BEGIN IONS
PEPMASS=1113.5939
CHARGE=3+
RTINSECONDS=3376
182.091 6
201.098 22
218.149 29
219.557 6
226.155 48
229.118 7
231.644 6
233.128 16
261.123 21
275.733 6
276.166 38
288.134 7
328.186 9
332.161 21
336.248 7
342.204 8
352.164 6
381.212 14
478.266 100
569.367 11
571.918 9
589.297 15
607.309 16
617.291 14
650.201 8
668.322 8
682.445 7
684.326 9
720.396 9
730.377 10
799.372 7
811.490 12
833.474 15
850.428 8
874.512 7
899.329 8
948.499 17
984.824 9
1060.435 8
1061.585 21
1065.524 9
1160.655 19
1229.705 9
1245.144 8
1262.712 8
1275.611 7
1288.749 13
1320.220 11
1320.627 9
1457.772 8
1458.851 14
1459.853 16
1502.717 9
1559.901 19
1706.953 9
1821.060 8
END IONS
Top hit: QAPKFEDLSTSSEVLFTGIKVIDLIEPYAK
How sure: fairly high
Runners-up: n/a
Modifications: none
Molecular formula: C154H244N34O48
Calculated mass: 3337.7697 Da
Matched intensity: 66%
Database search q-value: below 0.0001
Species: Flavobacterium johnsoniae
Order not shown by the fragments: Q1-K4, F5-L15, G18-I19, A29-K30
Annotation: b2-H2O+ (182.091) | y2+ (218.149) | internal-PK (226.155) | internal-DL (229.118) | internal-PY-CO (233.128) | internal-PY (261.123) | internal-VID (328.186) | internal-PYA (332.161) | internal-EVL (342.204) | y3+ (381.212) | y4+ (478.266) | y5-H2O+ (589.297) | y5+ (607.309) | internal-PKFED (617.291) | b6-NH3+ (684.326) | y6+ (720.396) | internal-PKFEDL (730.377) | y7+ (833.474) | y8+ (948.499) | y9+ (1061.585) | y10+ (1160.655) | b23-NH3++ (1245.144) | y11+ (1288.749) | y26++ (1457.772) | y13+ (1458.851) | y13+ M+1 (1459.853) | y14+ (1559.901) | y15+ (1706.953)

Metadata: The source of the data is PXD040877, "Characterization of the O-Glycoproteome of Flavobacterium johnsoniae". The sample was taken from Flavobacterium johnsoniae UW101. Enzymatic digestion was performed using trypsin. Measurements were performed with Orbitrap Fusion Lumos as the instrument.